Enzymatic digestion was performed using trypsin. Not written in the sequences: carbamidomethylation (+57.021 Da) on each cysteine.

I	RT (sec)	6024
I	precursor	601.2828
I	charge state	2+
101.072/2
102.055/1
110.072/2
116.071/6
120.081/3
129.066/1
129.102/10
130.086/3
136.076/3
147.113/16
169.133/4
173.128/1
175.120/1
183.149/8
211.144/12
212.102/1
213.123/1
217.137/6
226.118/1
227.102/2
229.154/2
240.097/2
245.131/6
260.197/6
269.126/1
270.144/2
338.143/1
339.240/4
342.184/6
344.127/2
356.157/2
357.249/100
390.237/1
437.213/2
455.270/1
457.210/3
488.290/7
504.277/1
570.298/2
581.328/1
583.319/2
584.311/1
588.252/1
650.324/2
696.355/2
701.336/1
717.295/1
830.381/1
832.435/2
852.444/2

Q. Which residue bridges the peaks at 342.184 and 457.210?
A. The peaks are 115.026 apart, matching aspartate (D) with residue mass 115.027.

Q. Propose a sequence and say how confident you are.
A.
1. IPMDIMEQQP 99%

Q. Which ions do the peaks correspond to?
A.
m/z 211.144: b_2
m/z 183.149: a_2
m/z 342.184: b_3
m/z 116.071: y_1
m/z 457.210: b_4
m/z 101.072: Imm-Q
m/z 227.102: y_2-NH3
m/z 570.298: b_5
m/z 701.336: b_6
m/z 830.381: b_7
m/z 226.118: y_2-H2O
m/z 102.055: Imm-E

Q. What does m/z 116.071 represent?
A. Assignment for m/z 116.071: y_1, i.e. the last residue (P), charge 1+.

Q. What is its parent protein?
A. Electrogenic sodium bicarbonate cotransporter 1 (Slc4a4, O88343), residues 1047 to 1056.

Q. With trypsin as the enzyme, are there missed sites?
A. No missed cleavages.

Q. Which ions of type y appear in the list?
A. y1.